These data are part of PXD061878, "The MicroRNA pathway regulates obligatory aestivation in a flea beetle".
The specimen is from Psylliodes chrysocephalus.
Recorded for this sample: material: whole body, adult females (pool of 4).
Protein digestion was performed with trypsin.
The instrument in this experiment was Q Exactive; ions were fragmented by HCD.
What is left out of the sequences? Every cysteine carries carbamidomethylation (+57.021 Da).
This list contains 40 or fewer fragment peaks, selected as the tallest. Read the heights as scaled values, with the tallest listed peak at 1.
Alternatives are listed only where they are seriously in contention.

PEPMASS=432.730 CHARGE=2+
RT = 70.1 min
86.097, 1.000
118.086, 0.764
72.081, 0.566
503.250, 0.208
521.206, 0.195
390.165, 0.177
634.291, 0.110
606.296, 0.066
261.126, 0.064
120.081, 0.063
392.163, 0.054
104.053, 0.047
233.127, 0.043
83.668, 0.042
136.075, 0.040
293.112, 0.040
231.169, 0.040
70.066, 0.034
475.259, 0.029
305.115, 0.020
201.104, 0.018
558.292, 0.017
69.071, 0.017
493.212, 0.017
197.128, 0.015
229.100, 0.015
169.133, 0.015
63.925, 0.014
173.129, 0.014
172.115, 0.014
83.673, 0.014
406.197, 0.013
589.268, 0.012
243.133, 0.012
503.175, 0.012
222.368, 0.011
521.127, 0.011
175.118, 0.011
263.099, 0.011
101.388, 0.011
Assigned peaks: 118.086: y1, 231.169: y2, 229.100: b2, 392.163: b3, 521.206: b4, 634.291: b5, 201.104: a2, 493.212: a4, 606.296: a5, 243.133: internal EL, 293.112: internal YE, 390.165: internal PYE, 406.197: internal YEL, 503.250: internal PYEL, 70.066: imm. P, 72.081: imm. V, 86.097: imm. L/I, 104.053: imm. M, 136.075: imm. Y
Candidate: MPYELIV
Match confidence: high
Calculated mass: 863.4463 Da | Backbone bonds with an ion: 5 of 6 | Taxon: Psylliodes chrysocephalus | Measured neutral mass: 863.445 Da | Residues whose order the peaks leave open: M1-P2